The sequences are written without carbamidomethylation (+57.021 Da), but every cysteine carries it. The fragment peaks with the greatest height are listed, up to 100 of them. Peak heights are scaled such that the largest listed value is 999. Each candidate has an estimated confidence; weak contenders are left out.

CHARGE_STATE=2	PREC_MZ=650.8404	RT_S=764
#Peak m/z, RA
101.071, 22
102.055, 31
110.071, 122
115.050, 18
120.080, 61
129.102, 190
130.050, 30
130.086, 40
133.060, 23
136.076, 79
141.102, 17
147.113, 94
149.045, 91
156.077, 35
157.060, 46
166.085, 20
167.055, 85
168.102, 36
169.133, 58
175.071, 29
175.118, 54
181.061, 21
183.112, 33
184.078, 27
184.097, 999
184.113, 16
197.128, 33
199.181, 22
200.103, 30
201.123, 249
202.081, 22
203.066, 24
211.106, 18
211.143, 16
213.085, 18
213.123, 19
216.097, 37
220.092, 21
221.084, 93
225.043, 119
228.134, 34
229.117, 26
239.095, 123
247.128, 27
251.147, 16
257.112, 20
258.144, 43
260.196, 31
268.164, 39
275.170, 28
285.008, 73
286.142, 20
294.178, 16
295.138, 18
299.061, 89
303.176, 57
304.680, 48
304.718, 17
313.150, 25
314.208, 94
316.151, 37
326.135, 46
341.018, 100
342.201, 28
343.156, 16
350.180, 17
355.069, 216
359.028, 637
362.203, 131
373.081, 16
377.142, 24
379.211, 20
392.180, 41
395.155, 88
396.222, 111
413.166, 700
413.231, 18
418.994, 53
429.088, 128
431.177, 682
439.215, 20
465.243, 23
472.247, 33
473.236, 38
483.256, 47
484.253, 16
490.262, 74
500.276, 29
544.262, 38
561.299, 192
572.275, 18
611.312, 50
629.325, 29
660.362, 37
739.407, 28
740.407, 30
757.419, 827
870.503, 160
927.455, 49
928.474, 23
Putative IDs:
1. DSK[Succinyl]LPVAQSQK 99%
Modifications: succinylation on K3
Formula: C55H93N15O21
Calculated mass: 1299.6670 Da
Precursor error: -0.6 ppm
Matched intensity: 42%
Cleavages seen: 9 of 10
Identified fragments: 757.419 is y7, 413.166 is b3-H2O, 431.177 is b3, 561.299 is y5, 129.102 is y1-H2O, 870.503 is y8, 362.203 is y3, 396.222 is int. PVAQ, 147.113 is y1, 490.262 is y4, 611.312 is int. PVAQSQ, 483.256 is int. PVAQS, 258.144 is y2-NH3, 130.086 is y1-NH3, 268.164 is int. PVA, 473.236 is y4-NH3, 544.262 is b4, 660.362 is y6, 472.247 is y4-H2O, 175.071 is a2, 275.170 is y2, 739.407 is y7-H2O, 203.066 is b2, 101.071 is imm Q, 379.211 is y7++

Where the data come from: The sample was sourced from Mus musculus. Conditions of this sample: strain: C57BL/6; material: brain tissue; treatment: sham (saline injection); time: 3 days after surgery; extract: succinyllysine-enriched peptides. The digesting enzyme was trypsin. Acquisition details: instrument Q Exactive HF, fragmentation HCD.